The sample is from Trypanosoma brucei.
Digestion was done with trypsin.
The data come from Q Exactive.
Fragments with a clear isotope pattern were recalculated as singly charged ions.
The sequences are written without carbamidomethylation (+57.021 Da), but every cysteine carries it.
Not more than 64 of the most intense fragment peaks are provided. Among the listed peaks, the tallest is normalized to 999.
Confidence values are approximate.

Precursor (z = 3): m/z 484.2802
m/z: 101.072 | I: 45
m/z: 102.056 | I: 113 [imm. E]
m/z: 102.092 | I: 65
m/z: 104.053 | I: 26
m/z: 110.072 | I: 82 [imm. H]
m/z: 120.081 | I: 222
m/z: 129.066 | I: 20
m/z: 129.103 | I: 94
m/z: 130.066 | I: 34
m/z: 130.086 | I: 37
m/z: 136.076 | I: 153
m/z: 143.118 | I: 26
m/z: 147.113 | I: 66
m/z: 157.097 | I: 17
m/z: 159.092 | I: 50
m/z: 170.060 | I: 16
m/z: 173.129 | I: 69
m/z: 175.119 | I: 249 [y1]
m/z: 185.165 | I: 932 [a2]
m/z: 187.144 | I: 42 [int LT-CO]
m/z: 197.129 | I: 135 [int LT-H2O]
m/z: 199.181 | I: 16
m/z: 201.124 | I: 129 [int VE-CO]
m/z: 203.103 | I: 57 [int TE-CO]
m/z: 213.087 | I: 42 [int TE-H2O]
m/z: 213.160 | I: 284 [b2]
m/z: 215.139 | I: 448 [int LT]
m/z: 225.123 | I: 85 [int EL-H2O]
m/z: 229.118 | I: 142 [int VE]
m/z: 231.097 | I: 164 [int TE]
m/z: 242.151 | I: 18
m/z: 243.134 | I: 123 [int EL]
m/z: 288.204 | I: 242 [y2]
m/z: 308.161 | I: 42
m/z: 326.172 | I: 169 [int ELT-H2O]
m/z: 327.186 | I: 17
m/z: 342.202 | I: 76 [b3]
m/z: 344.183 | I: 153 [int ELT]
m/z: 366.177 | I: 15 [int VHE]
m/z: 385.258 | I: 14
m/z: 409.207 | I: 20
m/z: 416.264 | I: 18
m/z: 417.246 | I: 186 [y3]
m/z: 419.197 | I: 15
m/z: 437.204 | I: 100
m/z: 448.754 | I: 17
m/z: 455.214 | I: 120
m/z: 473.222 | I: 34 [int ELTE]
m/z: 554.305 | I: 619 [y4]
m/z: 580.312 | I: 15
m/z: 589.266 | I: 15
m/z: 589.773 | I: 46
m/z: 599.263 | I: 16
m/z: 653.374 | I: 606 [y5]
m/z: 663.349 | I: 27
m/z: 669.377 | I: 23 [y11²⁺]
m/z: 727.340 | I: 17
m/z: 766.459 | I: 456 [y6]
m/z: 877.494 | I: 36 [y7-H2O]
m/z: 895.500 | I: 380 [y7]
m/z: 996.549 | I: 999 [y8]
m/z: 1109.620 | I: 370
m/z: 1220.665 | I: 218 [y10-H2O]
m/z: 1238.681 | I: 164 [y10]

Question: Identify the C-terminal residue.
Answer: Residue: arginine (R).

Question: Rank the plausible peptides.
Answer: IVELTELVHELR (prob. 99%)

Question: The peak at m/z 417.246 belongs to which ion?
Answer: For m/z 417.246, the assignment is y3: the last 3 residues (ELR), charge 1+.